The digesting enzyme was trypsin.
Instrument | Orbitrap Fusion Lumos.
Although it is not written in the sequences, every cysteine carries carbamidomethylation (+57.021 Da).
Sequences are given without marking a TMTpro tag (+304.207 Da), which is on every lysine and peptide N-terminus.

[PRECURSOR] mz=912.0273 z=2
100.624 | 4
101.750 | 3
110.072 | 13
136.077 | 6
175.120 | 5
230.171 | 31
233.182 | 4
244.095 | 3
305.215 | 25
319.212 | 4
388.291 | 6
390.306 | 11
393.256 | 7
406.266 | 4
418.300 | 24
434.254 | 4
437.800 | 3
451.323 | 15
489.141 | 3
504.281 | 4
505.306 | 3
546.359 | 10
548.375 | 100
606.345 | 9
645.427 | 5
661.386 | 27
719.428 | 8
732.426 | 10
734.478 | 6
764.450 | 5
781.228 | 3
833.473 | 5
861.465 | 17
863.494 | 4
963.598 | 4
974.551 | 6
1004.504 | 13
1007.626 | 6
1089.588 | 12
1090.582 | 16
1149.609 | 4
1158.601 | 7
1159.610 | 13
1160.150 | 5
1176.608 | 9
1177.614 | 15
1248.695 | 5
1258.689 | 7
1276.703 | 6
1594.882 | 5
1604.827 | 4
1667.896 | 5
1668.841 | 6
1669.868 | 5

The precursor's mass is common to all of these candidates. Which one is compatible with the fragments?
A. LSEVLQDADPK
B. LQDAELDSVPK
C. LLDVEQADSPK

LQDAELDSVPK (B). The number of matched b and y ions is 3 for A, 11 for B and 3 for C.

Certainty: 0.99
Ion assignments:
internal QD	244.095
tag ion	305.215
a1	390.306
b1	418.300
y1	451.323
b2	546.359
y2	548.375
b3	661.386
b4	732.426
y4	734.478
a5	833.473
b5	861.465
b6	974.551
b7	1089.588
b7 iso1	1090.582
b8-H2O	1158.601
b8	1176.608